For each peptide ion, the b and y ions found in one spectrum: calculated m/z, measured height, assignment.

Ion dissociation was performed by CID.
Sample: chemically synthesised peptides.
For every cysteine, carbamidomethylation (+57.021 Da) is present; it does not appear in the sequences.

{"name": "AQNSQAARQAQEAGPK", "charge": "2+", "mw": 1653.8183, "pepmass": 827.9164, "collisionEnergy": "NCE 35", "Mz": [244.166, 301.187, 314.146, 372.224, 401.178, 478.239, 501.267, 528.283, 529.237, 577.787, 600.274, 629.325, 642.308, 671.311, 671.347, 700.362, 706.337, 728.369, 754.864, 792.398, 955.470, 984.522, 1026.508, 1055.559, 1126.596, 1154.566, 1254.655, 1283.609, 1341.687, 1354.646, 1411.667, 1455.730, 1508.720], "ab": [9, 40, 2, 59, 3, 3, 21, 1, 2, 4, 2, 15, 8, 17, 17, 25, 7, 38, 4, 12, 13, 8, 31, 16, 25, 39, 6, 100, 5, 65, 79, 6, 1], "label": ["y_2", "y_3", "b_3", "y_4", "b_4", "b_9^2", "y_5", "y_10^2", "b_5", "b_11^2", "b_6", "y_6", "b_12^2", "b_7", "y_13^2", "y_7", "b_14^2", "y_14^2", "b_15^2", "y_15^2", "b_9", "y_9", "b_10", "y_10", "y_11", "b_11", "y_12", "b_12", "y_13", "b_13", "b_14", "y_14", "b_15"]}

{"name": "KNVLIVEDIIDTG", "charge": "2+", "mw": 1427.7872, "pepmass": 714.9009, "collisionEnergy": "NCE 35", "Mz": [243.145, 292.114, 334.229, 342.214, 405.198, 455.298, 456.263, 512.805, 518.282, 568.382, 569.348, 626.861, 633.309, 667.450, 677.385, 762.352, 796.493, 861.420, 911.520, 974.504, 1024.604, 1087.588, 1137.688, 1186.656, 1252.715, 1300.699], "ab": [5, 6, 1, 4, 4, 13, 4, 6, 4, 85, 28, 26, 11, 40, 100, 23, 19, 54, 9, 10, 29, 4, 48, 25, 16, 2], "label": ["b_2", "y_3", "b_6^2", "b_3", "y_4", "b_4", "b_8^2", "b_9^2", "y_5", "b_5", "b_10^2", "b_11^2", "y_6", "b_6", "b_12^2", "y_7", "b_7", "y_8", "b_8", "y_9", "b_9", "y_10", "b_10", "y_11", "b_11", "y_12"]}

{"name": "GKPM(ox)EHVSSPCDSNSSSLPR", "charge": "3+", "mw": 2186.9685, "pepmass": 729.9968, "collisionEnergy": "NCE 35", "Mz": [272.172, 280.131, 280.164, 283.176, 348.660, 385.256, 398.195, 424.217, 430.212, 441.711, 472.288, 485.227, 533.753, 559.254, 559.320, 561.746, 610.272, 613.768, 646.352, 653.788, 671.282, 696.313, 697.304, 714.798, 746.838, 760.395, 771.819, 795.382, 815.335, 815.368, 847.427, 858.851, 879.889, 882.414, 902.367, 953.407, 958.909, 962.454, 969.446, 1001.933, 1007.436, 1066.499, 1122.484, 1219.537, 1226.529, 1306.569, 1341.556, 1393.601, 1428.588, 1492.670, 1716.695], "ab": [14, 1, 1, 1, 2, 5, 7, 1, 1, 4, 12, 8, 3, 23, 23, 2, 80, 13, 26, 19, 31, 17, 19, 10, 2, 18, 10, 16, 30, 30, 29, 5, 3, 12, 7, 4, 28, 24, 47, 100, 2, 1, 8, 14, 1, 5, 1, 5, 1, 1, 1], "label": ["y_2", "b_5^2", "y_5^2", "b_3", "b_6^2", "y_3", "b_7^2", "y_8^2", "b_4", "b_8^2", "y_4", "b_9^2", "b_10^2", "b_5", "y_5", "y_10^2", "y_11^2", "b_11^2", "y_6", "y_12^2", "b_12^2", "b_6", "y_13^2", "b_13^2", "y_14^2", "y_7", "b_14^2", "b_7", "b_15^2", "y_15^2", "y_8", "b_16^2", "y_16^2", "b_8", "b_17^2", "y_17^2", "b_18^2", "y_9", "b_9", "y_18^2", "b_19^2", "b_10", "y_10", "y_11", "b_11", "y_12", "b_12", "y_13", "b_13", "y_14", "b_16"]}